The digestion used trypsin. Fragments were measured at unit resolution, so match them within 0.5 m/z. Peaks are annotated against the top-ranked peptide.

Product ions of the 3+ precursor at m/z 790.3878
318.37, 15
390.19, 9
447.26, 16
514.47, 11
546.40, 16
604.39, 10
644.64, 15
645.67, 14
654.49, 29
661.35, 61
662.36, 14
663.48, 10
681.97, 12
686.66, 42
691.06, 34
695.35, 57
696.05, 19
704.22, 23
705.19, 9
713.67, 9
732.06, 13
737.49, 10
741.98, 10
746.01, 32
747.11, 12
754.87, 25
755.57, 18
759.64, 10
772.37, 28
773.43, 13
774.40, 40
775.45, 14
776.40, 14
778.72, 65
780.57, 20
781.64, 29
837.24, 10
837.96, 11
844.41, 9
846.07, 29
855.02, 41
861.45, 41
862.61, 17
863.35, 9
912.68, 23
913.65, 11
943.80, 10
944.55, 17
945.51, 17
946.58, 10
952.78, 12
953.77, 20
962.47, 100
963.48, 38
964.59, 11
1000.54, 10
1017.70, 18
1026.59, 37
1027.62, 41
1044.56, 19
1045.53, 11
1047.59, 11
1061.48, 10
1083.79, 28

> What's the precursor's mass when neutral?
Multiplying (m/z − 1.00728) by 3 gives a neutral mass of 2368.142 Da.

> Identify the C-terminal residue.
The residue is lysine (K).

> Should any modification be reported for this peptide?
No, there is none to report.

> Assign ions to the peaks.
y4 = 447.26, y5 +V = 546.40, y6 +D = 661.35, y7 +L = 774.40, y8 +S = 861.45, y9 +T = 962.47, y10 +V = 1061.48, b11 = 1044.56, b12++ +Y = 604.39, b15++ +TVT = 754.87, b17++ +SL = 855.02, b18++ +D = 912.68, b20++ +VE = 1026.59, b21++ +N = 1083.79, y8-NH3 = 844.41, b14-H2O++ = 695.35, b15-H2O++ = 746.01, b17-H2O++ = 846.07, b20-H2O++ = 1017.70, b10 or y9-NH3 = 945.51, y6 iso1 = 662.36, y7 iso1 = 775.45, y8 iso1 = 862.61, y9 iso1 = 963.48, b11 iso1 = 1045.53

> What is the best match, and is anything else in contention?
* GGDNKTDLGSVYTVTSLDVENGK: 99%

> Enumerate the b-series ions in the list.
b11, b12, b15, b17, b18, b20 and b21.